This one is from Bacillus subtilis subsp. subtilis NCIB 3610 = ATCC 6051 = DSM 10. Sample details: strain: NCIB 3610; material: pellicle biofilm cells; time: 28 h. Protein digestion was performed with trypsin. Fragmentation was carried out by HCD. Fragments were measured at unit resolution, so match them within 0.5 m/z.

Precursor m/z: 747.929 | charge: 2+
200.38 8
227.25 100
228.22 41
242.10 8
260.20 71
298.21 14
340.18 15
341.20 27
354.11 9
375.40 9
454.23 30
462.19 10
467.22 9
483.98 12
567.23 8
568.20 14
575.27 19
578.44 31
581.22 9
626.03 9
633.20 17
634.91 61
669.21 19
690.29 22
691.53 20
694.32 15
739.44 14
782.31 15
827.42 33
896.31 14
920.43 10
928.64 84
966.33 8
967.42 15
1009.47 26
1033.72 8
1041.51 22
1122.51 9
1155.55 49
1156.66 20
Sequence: IIINITHDLSDLK, near certain, 99%
Modified residues: none
Chemical formula: C67H115N17O21
Monoisotopic mass: 1493.8453 Da
Bond coverage: 9 of 12
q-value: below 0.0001
Protein match: Probable peptide export ATP-binding protein YydI (yydI, Q45593)
Location: 167-179
Ion assignments: b2 227.25, y2-H2O 242.10, y2 260.20, b3 340.18, b4 454.23, y4 462.19, b5 567.23, y5 575.27, y10++ 578.44, y11++ 634.91, y6 690.29, y7 827.42, b8 920.43, y8 928.64, y9 1041.51, y10 1155.55, y10 13C 1156.66